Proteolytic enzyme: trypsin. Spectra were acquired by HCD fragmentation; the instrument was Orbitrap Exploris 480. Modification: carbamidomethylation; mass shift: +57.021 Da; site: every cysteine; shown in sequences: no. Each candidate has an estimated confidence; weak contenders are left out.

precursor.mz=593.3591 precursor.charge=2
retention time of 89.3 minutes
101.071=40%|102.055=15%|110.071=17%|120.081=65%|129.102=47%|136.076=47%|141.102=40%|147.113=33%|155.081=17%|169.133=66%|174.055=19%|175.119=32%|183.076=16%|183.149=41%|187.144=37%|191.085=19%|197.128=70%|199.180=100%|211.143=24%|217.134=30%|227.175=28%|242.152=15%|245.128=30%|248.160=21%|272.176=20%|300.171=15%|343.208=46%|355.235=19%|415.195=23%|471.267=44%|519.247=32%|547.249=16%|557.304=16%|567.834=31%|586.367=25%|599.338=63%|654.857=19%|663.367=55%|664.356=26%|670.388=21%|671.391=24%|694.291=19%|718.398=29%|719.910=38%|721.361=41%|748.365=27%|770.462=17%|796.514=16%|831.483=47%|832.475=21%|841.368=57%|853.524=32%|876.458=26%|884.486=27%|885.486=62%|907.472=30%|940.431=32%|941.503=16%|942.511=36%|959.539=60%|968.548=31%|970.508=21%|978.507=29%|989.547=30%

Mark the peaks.
* 147.113 = y1
* 248.160 = y2
* 718.398 = y6
* 831.483 = y7
* 959.539 = y8
* 227.175 = b2
* 355.235 = b3
* 129.102 = y1-H2O
* 942.511 = y8-NH3
* 471.267 = y8-H2O^2
* 199.180 = a2
* 101.071 = immonium Q
* 102.055 = immonium E

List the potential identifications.
LIQIEDILTK (near certain, 99%)
Apparently also in the isolation window: LWDVLVDPAR (2+), giving y1 175.119, b2 300.171, y3 343.208, b3 415.195, y5 557.304, y6 670.388, y8 884.486